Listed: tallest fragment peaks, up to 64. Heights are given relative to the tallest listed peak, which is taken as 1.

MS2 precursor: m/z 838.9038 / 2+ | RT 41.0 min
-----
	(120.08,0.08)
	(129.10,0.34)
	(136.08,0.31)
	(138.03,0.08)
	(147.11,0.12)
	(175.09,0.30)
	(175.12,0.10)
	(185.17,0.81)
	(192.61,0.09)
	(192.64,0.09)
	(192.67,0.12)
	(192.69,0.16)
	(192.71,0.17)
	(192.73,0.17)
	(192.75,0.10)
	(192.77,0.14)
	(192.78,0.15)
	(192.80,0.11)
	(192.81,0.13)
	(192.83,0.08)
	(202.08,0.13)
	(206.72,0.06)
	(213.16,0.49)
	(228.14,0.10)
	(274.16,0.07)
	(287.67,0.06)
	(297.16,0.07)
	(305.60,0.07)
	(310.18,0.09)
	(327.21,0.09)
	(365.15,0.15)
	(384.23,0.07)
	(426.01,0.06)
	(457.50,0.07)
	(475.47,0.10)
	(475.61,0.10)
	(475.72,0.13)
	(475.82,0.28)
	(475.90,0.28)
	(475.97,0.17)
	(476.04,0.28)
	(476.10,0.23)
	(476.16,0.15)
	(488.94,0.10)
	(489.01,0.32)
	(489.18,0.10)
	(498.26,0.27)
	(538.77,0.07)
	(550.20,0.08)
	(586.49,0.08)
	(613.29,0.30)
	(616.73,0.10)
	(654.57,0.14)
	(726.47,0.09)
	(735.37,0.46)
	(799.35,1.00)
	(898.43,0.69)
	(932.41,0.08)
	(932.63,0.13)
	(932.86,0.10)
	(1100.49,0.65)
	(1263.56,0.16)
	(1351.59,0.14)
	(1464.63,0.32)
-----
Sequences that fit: {"VLNSYW[+15.9949]VGEDSTYK": "high"}
PTMs: oxidation on W6; Elemental formula: C76H109N17O26; Precursor mass error: +12.0 ppm; Matched intensity: 49%; Protein: Large ribosomal subunit protein eL15 (RPL15, P61313); Residues: 115-128; Protein's organism: Homo sapiens; Observed mass: 1675.793 Da; Residues the ladder does not order: V1-L2, G8-E9, S11-T12
Matched peaks:
| m/z | ion |
|---|---|
| 147.11 | y1+ |
| 310.18 | y2+ |
| 498.26 | y4+ |
| 613.29 | y5+ |
| 799.35 | y7+ |
| 898.43 | y8+ |
| 1100.49 | y9+ |
| 1263.56 | y10+ |
| 1464.63 | y12+ |
| 213.16 | b2+ |
| 327.21 | b3+ |
| 129.10 | y1-H2O+ |
| 185.17 | a2+ |
| 202.08 | internal NS |
| 228.14 | internal LN |
| 365.15 | internal NSY |
| 136.08 | imm Y |

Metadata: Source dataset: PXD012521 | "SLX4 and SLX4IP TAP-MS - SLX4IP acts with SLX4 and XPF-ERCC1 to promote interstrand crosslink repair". The sample comes from Homo sapiens. Tandem affinity purification–mass spectrometry was used to identify interaction partners of SLX4IP and SLX4 in interstrand crosslink repair. HEK293T cells stably expressed SFB-tagged SLX4IP (C-terminal tag) or SLX4 (N- or C-terminal tag), either untreated or treated with mitomycin C; one purification per condition. Sample details: strain: HEK293T; material: cells; genotype: stable expression of C-terminal SFB-tagged SLX4IP; treatment: mitomycin C; dose: 100 ng/ml; time: 24 h; extract: tandem affinity purification (streptavidin and S-protein beads). Enzymatic digestion was performed using trypsin. Fragmentation: HCD; instrument: Q Exactive.